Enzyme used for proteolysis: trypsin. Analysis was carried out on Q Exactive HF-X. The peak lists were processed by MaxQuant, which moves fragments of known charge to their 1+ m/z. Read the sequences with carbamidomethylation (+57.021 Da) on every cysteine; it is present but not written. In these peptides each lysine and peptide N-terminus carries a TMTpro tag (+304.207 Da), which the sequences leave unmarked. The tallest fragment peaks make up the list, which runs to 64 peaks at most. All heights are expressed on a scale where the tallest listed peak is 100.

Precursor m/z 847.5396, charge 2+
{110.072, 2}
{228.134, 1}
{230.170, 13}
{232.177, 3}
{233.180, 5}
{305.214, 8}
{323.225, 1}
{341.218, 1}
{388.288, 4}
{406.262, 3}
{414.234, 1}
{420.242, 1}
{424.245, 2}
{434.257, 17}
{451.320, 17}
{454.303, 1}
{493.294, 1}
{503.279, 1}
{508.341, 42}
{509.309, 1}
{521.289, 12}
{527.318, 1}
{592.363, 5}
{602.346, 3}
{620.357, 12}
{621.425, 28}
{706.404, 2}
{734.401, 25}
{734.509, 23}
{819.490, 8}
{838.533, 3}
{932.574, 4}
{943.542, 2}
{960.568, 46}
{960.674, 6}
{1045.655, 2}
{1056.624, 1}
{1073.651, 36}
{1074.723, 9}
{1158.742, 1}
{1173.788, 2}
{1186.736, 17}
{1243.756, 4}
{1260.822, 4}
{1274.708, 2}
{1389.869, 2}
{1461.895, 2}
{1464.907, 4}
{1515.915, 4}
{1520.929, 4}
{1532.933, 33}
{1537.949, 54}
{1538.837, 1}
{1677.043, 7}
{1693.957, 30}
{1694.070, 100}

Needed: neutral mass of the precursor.
The expression (m/z − 1.00728) × 2 evaluates to 1693.065 Da.

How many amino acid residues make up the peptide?
Its length is 10 residues.

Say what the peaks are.
y1+ at 451.320, y2+ at 508.341, y3+ at 621.425, y4+ at 734.509, y6+ at 960.674, y7+ at 1074.723, y8+ at 1173.788, y9+ at 1260.822, b1+ at 434.257, b2+ at 521.289, b3+ at 620.357, b4+ at 734.401, b6+ at 960.568, b7+ at 1073.651, b8+ at 1186.736, b9+ at 1243.756, b2-H2O+ at 503.279, b3-H2O+ at 602.346, b6-NH3+ at 943.542, b7-NH3+ at 1056.624, a1+ at 406.262, a2+ at 493.294, a3+ at 592.363, a4+ at 706.404, a6+ at 932.574, a7+ at 1045.655, a8+ at 1158.742, precursor-H2O++ at 838.533, precursor+ at 1694.070, int NL at 228.134, int NLL at 341.218, int SVNL at 414.234, int NLLL at 454.303, whole tag at 305.214

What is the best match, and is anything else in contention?
ESVNLLLLGK [near certain]

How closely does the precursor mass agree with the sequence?
Error +0.7 ppm vs. calculated m/z 847.5390.

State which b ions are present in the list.
b1, b2, b3, b4, b6, b7, b8 and b9.